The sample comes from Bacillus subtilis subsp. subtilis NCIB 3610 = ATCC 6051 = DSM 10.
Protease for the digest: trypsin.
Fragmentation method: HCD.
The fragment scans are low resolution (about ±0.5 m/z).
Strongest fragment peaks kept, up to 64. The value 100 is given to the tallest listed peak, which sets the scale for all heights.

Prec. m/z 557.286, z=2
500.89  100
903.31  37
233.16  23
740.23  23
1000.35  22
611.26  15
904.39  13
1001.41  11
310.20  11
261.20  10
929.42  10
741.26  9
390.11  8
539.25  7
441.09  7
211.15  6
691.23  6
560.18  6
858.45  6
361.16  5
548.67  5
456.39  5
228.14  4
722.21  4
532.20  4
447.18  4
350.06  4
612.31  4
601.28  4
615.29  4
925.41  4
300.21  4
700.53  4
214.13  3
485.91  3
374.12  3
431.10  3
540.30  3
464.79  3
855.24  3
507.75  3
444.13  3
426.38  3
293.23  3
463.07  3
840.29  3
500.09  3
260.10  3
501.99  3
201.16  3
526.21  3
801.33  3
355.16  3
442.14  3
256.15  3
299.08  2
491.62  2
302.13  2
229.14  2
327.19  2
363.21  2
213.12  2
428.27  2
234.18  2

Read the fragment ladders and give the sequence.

The precursor appears at m/z 557.286 with charge 2+; its neutral mass is 1112.557 Da.

y series, read from the C-terminus, starting from water plus a proton (19.018):
y2 310.20: +291.18 = a gap that may be C(+57.02) + M, or K/Q + Y (this step gives no order)
y3 441.09: +130.89 = M
y5 611.26: +170.17 = a gap that may be A + V, or G + L/I (this step gives no order)
y6 740.23: +128.97 = E
y7 903.31: +163.08 = Y
y8 1000.35: +97.04 = P
Gap from the last y ion to MH+: 113.21 = L/I

The b series is read from the N-terminus and starts from a proton (1.007):
b2 211.15: +210.14 = a gap that may be L/I + P (this step gives no order)
b3 374.12: +162.97 = Y
b? 560.18: +186.06 = a gap that may be W, or A + D, or E + G, or S + V (this step gives no order)

b 560.18 plus y 611.26 differs from the neutral mass plus two protons by 56.87 = G
b 560.18 plus y 441.09 differs from the neutral mass plus two protons by 113.30 = L/I

That gives LPYEGLM[291.18]; these steps do not settle the rest. Leu and Ile weigh the same, so both are written L.

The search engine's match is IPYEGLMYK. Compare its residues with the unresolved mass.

YK weighs 291.158, for the gap of 291.18.
Its calculated mass is 1112.558 Da, and the precursor gives 1112.557.

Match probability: 99%
Peak assignments: 310.20 is y2, 441.09 is y3, 611.26 is y5, 740.23 is y6, 903.31 is y7, 1000.35 is y8, 500.89 is y8^2, 211.15 is b2, 374.12 is b3, 560.18 is b5, 722.21 is y6-18, 532.20 is a5, 442.14 is y3 iso1, 612.31 is y5 iso1, 741.26 is y6 iso1, 904.39 is y7 iso1, 1001.41 is y8 iso1